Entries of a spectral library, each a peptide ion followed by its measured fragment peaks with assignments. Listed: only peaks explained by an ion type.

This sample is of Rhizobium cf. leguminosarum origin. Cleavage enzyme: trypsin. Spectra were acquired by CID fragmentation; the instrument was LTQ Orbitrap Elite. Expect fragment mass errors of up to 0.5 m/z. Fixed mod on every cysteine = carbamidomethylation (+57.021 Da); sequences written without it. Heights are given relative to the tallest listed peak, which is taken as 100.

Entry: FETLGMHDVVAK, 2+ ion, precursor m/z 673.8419
248.8 = 15 <a2>; 276.9 = 31 <b2>; 360.0 = 24 <b3-H2O>
378.0 = 34 <b3>; 416.1 = 11 <y4>; 485.6 = 13 <y9^2>
526.6 = 21 <y10-H2O^2>; 531.2 = 13 <y5>; 535.7 = 100 <y10^2>
664.7 = 74 <precursor-H2O^2>; 799.3 = 31 <y7>; 800.4 = 11 <y7 iso1>
816.2 = 12 <b7>; 856.3 = 92 <y8>; 857.2 = 38 <y8 iso1>
931.2 = 17 <b8>; 969.4 = 21 <y9>; 1030.3 = 12 <b9>
1070.4 = 29 <y10>; 1071.4 = 16 <y10 iso1>; 1129.3 = 33 <b10>
1130.4 = 18 <b10 iso1>; 1200.4 = 17 <b11>
Estimated probability: 0.99